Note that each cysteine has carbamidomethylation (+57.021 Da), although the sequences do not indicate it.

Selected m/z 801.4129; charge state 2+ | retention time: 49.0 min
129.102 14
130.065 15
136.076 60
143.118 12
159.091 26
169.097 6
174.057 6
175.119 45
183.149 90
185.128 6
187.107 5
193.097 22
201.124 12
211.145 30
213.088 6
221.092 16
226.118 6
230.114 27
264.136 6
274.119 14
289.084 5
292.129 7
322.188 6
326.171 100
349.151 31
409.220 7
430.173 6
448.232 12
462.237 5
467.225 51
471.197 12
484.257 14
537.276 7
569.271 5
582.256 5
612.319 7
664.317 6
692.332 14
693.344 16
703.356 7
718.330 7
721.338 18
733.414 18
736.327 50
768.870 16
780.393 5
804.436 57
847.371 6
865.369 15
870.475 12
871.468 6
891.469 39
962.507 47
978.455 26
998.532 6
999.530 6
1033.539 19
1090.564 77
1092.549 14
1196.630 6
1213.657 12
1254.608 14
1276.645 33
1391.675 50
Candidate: PIDWGAASPAVQSFR
ID confidence: 99%
Calculated monoisotopic mass: 1600.7998 Da | Precursor error: +7.1 ppm | Intensity explained: 52% | Cleavages seen: 11 of 14 | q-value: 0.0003 | Species: Homo sapiens | Neutral mass: 1600.811 Da | Order not shown by the fragments: P1-I2, P9-V11
Peak labels:
- 159.091: imm(W)
- 169.097: int(PA)
- 175.119: y1
- 183.149: a2
- 211.145: b2
- 230.114: int(AAS)
- 322.188: y2
- 326.171: b3
- 409.220: y3
- 430.173: int(DWGA)
- 462.237: int(VQSF)
- 537.276: y4
- 569.271: b5
- 804.436: y7
- 891.469: y8
- 962.507: y9
- 1033.539: y10
- 1090.564: y11
- 1276.645: y12
- 1391.675: y13

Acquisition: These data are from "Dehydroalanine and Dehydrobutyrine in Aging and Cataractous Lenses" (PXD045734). Species: Homo sapiens. Recorded for this sample: material: lens fiber cells; extract: urea-insoluble fraction; lens region: inner nucleus. Enzyme used for proteolysis: trypsin. Recorded with HCD fragmentation (instrument: Q Exactive).